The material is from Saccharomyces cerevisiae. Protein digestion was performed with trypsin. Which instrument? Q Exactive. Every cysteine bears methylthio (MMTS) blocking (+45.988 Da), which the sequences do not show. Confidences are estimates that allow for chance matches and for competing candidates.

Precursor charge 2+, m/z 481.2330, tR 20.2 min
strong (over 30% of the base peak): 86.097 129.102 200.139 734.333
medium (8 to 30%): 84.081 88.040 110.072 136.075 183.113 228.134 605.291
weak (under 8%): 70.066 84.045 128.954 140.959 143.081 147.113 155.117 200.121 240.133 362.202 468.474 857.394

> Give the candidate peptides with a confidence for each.
* NIENESQK [0.98]

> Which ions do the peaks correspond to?
84.045 -> imm. E-H2O | 84.081 -> imm. K-NH3 | 86.097 -> imm. L/I | 129.102 -> y1-H2O | 147.113 -> y1 | 200.139 -> a2 | 228.134 -> b2 | 362.202 -> y3 | 605.291 -> y5 | 734.333 -> y6

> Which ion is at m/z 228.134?
It is b2 at m/z 228.134: the first 2 residues (NI), charge 1+.